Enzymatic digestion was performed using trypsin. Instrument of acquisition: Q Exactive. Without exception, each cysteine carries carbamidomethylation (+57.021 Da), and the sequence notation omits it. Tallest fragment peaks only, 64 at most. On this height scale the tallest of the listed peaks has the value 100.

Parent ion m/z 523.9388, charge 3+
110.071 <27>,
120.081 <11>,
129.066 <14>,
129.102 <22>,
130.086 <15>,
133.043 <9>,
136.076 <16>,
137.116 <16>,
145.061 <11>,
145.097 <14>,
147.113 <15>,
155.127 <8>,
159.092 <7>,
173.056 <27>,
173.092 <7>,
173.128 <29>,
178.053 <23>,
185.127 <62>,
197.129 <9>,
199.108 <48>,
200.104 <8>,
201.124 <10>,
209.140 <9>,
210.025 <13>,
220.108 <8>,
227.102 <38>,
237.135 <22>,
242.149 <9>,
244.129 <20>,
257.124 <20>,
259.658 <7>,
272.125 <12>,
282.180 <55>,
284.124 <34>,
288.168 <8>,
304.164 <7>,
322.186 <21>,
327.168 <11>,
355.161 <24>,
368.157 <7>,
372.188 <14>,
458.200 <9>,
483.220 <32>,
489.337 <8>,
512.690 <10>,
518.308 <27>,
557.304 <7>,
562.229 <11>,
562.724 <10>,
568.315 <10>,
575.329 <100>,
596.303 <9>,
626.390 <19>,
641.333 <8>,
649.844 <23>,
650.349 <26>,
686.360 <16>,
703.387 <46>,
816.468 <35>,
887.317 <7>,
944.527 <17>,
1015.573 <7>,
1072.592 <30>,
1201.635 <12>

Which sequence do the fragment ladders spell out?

With m/z 523.9388 and charge 3+, the precursor has a neutral mass of 1568.795 Da.

y series from the C-terminal end, starting value H2O + H+ (19.018):
y1 185.127: +166.109 = R(+10.01)
y2 322.186: +137.059 = H
y4 518.308: +196.122 = possibly P + V
y5 575.329: +57.021 = G
y6 703.387: +128.058 = Q
y7 816.468: +113.081 = L/I
y8 944.527: +128.059 = Q
y9 1015.573: +71.046 = A
y10 1072.592: +57.019 = G
y11 1201.635: +129.043 = E
Subtracting the last y ion from MH+: 368.17 = an unread stretch

b ions: N-terminus first, starting mass one proton (1.007):
b2 173.056: +172.049 = possibly D + G
b3 272.125: +99.069 = V

Between the cleavages of b 272.125 and y 1201.635, by the precursor mass: 97.05 = P

So far the sequence reads (172.049 Da)VPEGAQLQG(196.122 Da)HR[Label:13C(6)15N(4)], with masses in place of the unread parts. Read L as L or I.

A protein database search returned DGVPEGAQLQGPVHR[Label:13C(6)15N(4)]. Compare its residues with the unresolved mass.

DG weighs 172.048, for the gap of 172.049.
PV weighs 196.121, for the gap of 196.122.
The whole peptide comes to 1568.793 Da, against 1568.795 measured.

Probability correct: 99%
Peak assignments: 110.07 -> imm H | 129.07 -> internal-GA | 145.06 -> a2 | 173.06 -> b2 | 185.13 -> y1 | 197.13 -> internal-VP | 199.11 -> internal-PE-CO | 200.10 -> internal-AQ | 209.14 -> internal-VH-CO | 227.10 -> internal-PE | 237.14 -> internal-VH | 242.15 -> internal-QL | 244.13 -> a3 | 257.12 -> internal-GAQ | 259.66 -> y4²⁺ | 272.13 -> b3 | 284.12 -> internal-PEG | 288.17 -> y5²⁺ | 322.19 -> y2 | 355.16 -> internal-PEGA | 483.22 -> internal-PEGAQ | 518.31 -> y4 | 575.33 -> y5 | 596.30 -> internal-PEGAQL | 641.33 -> y12-NH3²⁺ | 649.84 -> y12²⁺ | 650.35 -> y12²⁺ M+1 | 686.36 -> y6-NH3 | 703.39 -> y6 | 816.47 -> y7 | 944.53 -> y8 | 1015.57 -> y9 | 1072.59 -> y10 | 1201.64 -> y11